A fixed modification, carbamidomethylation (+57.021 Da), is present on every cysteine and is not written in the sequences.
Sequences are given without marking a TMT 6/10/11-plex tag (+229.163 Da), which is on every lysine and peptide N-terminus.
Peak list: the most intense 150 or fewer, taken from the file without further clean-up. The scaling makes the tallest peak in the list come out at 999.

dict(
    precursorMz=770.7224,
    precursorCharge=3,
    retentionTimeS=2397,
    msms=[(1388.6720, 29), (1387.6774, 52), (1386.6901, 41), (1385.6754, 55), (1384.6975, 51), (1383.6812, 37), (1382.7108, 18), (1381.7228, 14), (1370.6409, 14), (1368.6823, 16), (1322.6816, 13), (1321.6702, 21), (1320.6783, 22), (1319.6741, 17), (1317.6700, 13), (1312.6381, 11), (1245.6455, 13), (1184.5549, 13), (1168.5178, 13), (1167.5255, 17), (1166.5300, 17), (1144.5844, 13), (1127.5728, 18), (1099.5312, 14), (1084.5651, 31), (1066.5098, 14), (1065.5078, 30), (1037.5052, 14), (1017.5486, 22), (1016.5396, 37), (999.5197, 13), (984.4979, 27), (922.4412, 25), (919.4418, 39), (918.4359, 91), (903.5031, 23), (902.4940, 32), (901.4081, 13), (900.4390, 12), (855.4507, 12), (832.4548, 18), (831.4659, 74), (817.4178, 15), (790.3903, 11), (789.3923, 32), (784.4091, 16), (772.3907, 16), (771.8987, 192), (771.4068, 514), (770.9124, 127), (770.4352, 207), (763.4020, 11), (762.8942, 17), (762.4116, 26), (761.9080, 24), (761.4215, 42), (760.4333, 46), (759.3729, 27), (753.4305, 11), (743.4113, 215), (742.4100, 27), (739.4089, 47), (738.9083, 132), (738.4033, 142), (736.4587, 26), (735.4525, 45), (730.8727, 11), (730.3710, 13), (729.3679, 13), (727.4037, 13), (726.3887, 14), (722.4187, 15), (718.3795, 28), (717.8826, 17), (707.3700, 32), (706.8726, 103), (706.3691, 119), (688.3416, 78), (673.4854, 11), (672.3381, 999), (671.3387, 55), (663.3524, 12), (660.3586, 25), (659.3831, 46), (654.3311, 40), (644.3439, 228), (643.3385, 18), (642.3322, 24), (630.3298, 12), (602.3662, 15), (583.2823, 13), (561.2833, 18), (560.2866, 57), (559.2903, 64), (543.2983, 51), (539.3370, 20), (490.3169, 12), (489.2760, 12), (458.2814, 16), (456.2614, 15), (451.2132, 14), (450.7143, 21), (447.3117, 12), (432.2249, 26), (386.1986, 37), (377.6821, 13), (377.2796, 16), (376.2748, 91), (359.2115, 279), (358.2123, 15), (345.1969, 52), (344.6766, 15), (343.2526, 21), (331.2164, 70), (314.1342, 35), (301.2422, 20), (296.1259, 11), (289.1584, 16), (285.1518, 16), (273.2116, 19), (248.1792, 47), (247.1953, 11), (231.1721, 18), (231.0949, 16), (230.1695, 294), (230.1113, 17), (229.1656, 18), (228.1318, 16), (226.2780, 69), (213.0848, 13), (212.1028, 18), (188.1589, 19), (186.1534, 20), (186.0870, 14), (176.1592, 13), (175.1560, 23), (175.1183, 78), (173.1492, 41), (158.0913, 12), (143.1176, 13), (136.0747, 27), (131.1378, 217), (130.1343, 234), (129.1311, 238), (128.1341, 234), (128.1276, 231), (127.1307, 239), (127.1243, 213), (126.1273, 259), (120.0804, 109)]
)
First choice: DSQQTEFTQNAATGLNISR
Confidence in the match: secure, 99%
PTMs: only the fixed ones; Elemental formula: C93[13C]4H157N28[15N]O36; Calculated mass: 2309.1451 Da; Error: +0.1 ppm; Share of listed intensity explained: 40%; Bond coverage: 16 of 18; Source protein: NEDD4-binding protein 1 (N4BP1, O75113); Protein positions: 209-227; Precursor neutral mass: 2309.145 Da; Order not shown by the fragments: N16-S18
Peak labels: 120.0804 imm(F), 126.1273 reporter, 127.1243 reporter, 127.1307 reporter, 128.1276 reporter, 128.1341 reporter, 129.1311 reporter, 130.1343 reporter, 131.1378 reporter, 158.0913 y1-NH3, 175.1183 y1, 212.1028 internal ATG-H2O, 230.1113 internal ATG, 230.1695 tag ion, 231.1721 tag ion M+1, 345.1969 b1, 358.2123 y3-NH3, 432.2249 b2, 489.2760 y4, 560.2866 b3, 602.3662 y5, 659.3831 y6, 688.3416 b4, 742.4100 y7-H2O, 743.4113 y7-NH3, 760.4333 y7, 789.3923 b5, 790.3903 b5 M+1, 831.4659 y8, 900.4390 b6-H2O, 901.4081 b6-NH3, 902.4940 y9, 903.5031 y9 M+1, 918.4359 b6, 919.4418 b6 M+1, 999.5197 y10-NH3, 1016.5396 y10, 1017.5486 y10 M+1, 1037.5052 a7, 1065.5078 b7, 1066.5098 b7 M+1, 1127.5728 y11-NH3, 1144.5844 y11, 1166.5300 b8, 1167.5255 b8 M+1, 1245.6455 y12

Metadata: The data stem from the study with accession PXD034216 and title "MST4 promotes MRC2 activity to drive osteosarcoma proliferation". Taxon: Homo sapiens. Recorded for this sample: strain: SaOS-2; material: osteosarcoma cells; tmt mix: MST4 overexpression and empty vector control, three replicates each. The sample was digested using trypsin. How were the spectra acquired? On Orbitrap Fusion, using HCD.